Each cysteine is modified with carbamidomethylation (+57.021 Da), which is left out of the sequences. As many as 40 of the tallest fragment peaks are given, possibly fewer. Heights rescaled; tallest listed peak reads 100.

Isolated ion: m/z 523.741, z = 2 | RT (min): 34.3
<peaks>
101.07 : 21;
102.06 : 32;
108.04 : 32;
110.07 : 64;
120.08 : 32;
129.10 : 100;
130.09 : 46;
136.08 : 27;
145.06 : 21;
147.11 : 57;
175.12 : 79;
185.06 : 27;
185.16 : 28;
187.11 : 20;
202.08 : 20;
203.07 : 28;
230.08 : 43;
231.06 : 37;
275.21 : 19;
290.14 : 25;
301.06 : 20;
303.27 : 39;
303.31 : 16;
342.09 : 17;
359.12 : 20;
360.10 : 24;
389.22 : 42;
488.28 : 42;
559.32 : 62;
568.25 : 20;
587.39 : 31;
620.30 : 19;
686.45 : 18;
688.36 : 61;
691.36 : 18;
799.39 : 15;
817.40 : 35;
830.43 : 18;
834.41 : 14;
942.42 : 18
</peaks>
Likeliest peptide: NDEEAVVDR, secure, 99%
Modifications: none | Molecular formula: C41H67N13O19 | Bonds covered: 7 of 8 | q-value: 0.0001 | Neutral mass: 1045.467 Da
Peak labels: 175.12 is y1, 559.32 is y5, 688.36 is y6, 230.08 is b2, 389.22 is y3, 488.28 is y4, 817.40 is y7, 102.06 is immonium E, 290.14 is y2, 202.08 is a2, 359.12 is b3, 342.09 is b3-NH3, 799.39 is y7-H2O

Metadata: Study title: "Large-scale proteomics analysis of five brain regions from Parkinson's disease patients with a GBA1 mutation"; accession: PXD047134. The biological material was derived from Homo sapiens. The sample: material: brain tissue; clinical group: control. Cleavage enzyme: trypsin. Peptides were fragmented with HCD and the spectra were recorded on Q Exactive HF.